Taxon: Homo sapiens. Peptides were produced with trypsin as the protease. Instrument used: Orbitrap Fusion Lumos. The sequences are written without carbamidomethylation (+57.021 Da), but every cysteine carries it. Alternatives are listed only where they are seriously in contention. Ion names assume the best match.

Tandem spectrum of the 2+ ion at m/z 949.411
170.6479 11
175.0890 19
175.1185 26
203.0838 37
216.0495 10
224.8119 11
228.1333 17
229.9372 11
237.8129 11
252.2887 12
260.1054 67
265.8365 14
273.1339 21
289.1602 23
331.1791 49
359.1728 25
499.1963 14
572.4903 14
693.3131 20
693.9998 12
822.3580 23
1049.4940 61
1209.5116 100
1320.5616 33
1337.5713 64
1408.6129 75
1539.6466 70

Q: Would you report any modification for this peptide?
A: None to report.

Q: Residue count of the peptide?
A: A total of 17 residues.

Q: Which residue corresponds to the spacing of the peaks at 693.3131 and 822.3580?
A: Difference 129.0449, in line with glutamate (E) (residue mass 129.0426).

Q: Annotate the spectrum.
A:
y1 175.1185
y2 289.1602
y5 693.3131
y6 822.3580
y10 1209.5116
y11 1337.5713
y12 1408.6129
y13 1539.6466
b2 203.0838
b3 260.1054
b4 359.1728
a2 175.0890
a4 331.1791
internal-LN 228.1333

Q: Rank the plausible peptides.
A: MAGVMAQCGGLECMLNR
Posterior probability: 99%

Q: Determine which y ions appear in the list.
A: y1, y2, y5, y6, y10, y11, y12 and y13.

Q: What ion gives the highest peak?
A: It is y10 at m/z 1209.5116: the last 10 residues (CGGLECMLNR), charge 1+.